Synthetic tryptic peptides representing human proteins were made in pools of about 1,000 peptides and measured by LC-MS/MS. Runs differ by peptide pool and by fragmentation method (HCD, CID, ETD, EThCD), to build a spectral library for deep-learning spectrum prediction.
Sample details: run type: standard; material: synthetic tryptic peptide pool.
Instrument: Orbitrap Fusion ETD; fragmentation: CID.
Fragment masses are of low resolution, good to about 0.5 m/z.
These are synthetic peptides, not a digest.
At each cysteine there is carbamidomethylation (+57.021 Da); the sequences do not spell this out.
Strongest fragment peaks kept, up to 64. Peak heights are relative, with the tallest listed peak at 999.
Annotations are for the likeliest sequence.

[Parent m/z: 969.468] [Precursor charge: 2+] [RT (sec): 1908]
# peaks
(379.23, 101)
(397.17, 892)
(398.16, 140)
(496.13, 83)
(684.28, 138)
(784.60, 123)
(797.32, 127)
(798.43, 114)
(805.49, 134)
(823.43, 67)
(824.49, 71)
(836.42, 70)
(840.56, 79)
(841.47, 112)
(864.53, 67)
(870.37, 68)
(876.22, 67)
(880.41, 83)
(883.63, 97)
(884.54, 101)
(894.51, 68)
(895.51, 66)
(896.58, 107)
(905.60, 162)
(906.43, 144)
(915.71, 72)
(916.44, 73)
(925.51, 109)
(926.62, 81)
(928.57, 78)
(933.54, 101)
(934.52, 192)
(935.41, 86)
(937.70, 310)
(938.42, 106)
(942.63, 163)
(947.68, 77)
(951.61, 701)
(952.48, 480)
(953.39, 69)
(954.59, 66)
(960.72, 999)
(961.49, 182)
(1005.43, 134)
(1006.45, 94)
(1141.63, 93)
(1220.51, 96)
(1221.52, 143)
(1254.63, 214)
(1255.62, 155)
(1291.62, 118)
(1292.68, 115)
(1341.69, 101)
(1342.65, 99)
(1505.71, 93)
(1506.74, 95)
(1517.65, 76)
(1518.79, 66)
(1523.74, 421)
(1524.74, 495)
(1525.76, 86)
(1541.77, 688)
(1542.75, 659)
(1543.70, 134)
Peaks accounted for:
397.17,y4
496.13,y5 +V
684.28,y7 +ST
797.32,y8 +L
934.52,y9 +H
1005.43,y10 +A
1220.51,y12 +SQ
1291.62,y13 +A
784.60,y15++ +FE
805.49,b7
933.54,b8 +Q
1141.63,b10 +AH
1254.63,b11 +L
1341.69,b12 +S
1541.77,b14 +TV
379.23,y4-H2O
1523.74,b14-H2O
1524.74,b14-NH3
960.72,p-H2O++
398.16,y4 13C
935.41,y9 13C
1006.45,y10 13C
1255.62,b11 13C
1292.68,y13 13C
1342.65,b12 13C
1525.76,b14-NH3 13C
1542.75,b14 13C
Rank 1: EQIFEASQAHLSTVPGSH
Assignment confidence: 99%
Monoisotopic mass: 1936.9279 Da | Bonds covered: 11 of 17 | Observed mass: 1936.921 Da | Specificity: one end was not made by the enzyme